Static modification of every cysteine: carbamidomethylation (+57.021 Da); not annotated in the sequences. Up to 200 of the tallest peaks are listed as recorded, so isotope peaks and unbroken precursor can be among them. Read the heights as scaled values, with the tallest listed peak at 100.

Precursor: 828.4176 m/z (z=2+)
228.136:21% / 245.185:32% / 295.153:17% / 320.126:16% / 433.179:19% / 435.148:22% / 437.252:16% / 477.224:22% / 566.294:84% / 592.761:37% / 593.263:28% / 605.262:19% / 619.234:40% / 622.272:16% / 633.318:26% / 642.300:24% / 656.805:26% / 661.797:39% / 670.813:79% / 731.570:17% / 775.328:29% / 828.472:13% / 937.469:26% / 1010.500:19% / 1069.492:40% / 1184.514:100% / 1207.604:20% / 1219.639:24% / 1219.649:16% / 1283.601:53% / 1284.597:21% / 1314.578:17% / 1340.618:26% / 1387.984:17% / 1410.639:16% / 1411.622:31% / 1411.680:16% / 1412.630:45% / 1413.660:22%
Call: SIHVEPSDGFDVGAIL
Reliability: 0.90
Intensity explained: 64%
Measured neutral mass: 1654.821 Da
Specificity: one end was not made by the enzyme
Peaks accounted for: 245.19 y2; 437.25 b4; 566.29 b5; 1069.49 b10; 1184.51 b11; 592.76 b11(2+); 1283.60 b12; 642.30 b12(2+); 1340.62 b13; 670.81 b13(2+); 1411.62 b14; 661.80 b13-H2O(2+); 228.14 int. VGA; 320.13 int. DGF; 619.23 int. PSDGFD; 593.26 b11(2+) 13C; 1284.60 b12 13C; 1412.63 b14 13C

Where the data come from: The sample originates from Arabidopsis thaliana. Recorded for this sample: extract: IgG bead affinity purification, in-gel tryptic digest. For digestion, trypsin was used. The experiment used maXis as its mass spectrometer.